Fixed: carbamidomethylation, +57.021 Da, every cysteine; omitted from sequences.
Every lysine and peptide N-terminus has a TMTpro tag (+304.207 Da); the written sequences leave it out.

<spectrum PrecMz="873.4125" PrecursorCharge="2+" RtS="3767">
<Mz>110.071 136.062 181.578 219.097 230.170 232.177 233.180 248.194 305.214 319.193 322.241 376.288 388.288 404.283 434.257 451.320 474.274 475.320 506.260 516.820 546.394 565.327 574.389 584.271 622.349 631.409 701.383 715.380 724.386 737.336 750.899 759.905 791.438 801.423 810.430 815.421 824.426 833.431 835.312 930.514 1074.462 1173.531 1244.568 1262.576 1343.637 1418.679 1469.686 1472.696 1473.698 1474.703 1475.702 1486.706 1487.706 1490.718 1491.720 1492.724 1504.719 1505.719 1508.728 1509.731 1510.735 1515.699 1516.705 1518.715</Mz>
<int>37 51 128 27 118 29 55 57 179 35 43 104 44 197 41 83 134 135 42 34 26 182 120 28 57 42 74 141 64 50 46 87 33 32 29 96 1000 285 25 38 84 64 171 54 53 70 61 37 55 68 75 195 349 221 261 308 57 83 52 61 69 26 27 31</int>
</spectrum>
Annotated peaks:
- y2 +AE, 219.10
- b1 +V, 404.28
- b2 +A, 475.32
- b3 +V, 574.39
- b4 +G, 631.41
- b5 +C, 791.44
- b6++ +R, 474.27
- y10-H3PO4, 1074.46
- y11-H3PO4, 1173.53
- y12-H3PO4, 1244.57
- b6-NH3, 930.51
- b8-H3PO4++, 565.33
- b9-H3PO4++, 622.35
- b11-H2O, 1509.73
- b11-H3PO4++, 715.38
- b12-H3PO4++, 750.90
- a1, 376.29
- a3, 546.39
- precursor-H3PO4++, 824.43
- whole tag, 305.21
- b11-H2O 13C, 1510.74
Sequence: VAVGCRLS[Phospho]NGEAE (secure)
Mods: phosphorylation on S8
Chemical formula: C62[13C]7H118N19[15N]2O27PS
Intensity explained: 44%
Source protein: LLGL scribble cell polarity complex component 2 (Llgl2, Q3TJ91)
Precursor neutral mass: 1744.810 Da
Residues whose order the peaks leave open: L7-E11, A12-E13

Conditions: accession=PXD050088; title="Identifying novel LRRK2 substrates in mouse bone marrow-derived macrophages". The sample originates from Mus musculus. The sample: material: bone marrow-derived macrophages. Protein cleavage by trypsin. Which instrument and fragmentation? Orbitrap Eclipse and HCD.